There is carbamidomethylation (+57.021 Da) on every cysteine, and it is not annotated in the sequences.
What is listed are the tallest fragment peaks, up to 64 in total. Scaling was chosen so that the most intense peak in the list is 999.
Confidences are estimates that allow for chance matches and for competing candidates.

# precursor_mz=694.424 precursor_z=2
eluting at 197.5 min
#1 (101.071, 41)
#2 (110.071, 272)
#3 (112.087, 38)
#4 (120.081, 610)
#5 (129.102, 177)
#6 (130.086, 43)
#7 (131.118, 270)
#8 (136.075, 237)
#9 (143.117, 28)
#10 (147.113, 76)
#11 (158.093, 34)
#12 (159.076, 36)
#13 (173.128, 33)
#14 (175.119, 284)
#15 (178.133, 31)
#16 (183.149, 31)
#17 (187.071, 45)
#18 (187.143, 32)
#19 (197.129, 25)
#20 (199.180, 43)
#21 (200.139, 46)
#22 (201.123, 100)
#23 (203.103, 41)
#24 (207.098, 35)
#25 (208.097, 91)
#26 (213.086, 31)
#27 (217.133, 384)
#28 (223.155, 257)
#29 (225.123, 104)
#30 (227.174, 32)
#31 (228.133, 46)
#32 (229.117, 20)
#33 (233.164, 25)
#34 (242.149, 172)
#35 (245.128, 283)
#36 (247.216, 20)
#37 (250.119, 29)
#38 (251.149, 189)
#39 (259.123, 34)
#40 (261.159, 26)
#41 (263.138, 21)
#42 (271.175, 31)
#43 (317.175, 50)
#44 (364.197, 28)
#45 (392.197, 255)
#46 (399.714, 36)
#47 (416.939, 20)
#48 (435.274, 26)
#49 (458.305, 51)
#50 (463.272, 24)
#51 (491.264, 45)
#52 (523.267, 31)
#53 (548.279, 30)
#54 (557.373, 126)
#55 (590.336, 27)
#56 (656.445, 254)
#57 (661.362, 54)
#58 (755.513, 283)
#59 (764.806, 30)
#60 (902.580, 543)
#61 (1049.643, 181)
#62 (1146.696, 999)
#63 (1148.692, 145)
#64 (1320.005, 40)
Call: LQPFFVVVGLLR
Estimated confidence: confident
Calculated mass: 1386.8387 Da; Share of listed intensity explained: 63%; Backbone bonds with an ion: 8 of 11; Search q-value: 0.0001; Species: Schistosoma mansoni; Neutral mass: 1386.833 Da; Residues the ladder does not order: L1-Q2, G9-L11
Matched peaks:
imm Q	101.071
imm R-NH3	112.087
imm F	120.081
y1-NH3	158.093
y1	175.119
internal-LL-CO	199.180
internal-PF-CO	217.133
b2-NH3	225.123
internal-LL	227.174
b2	242.149
internal-PF	245.128
y2-NH3	271.175
internal-PFF	392.197
y4	458.305
internal-PFFV	491.264
y5	557.373
internal-PFFVV	590.336
y6	656.445
y7	755.513
y8	902.580
y9	1049.643
y10	1146.696

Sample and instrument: This sample is of Schistosoma mansoni origin. Recorded for this sample: material: male head; time: adult, 45 days after mouse infection; sex: male. Digestion protease: trypsin.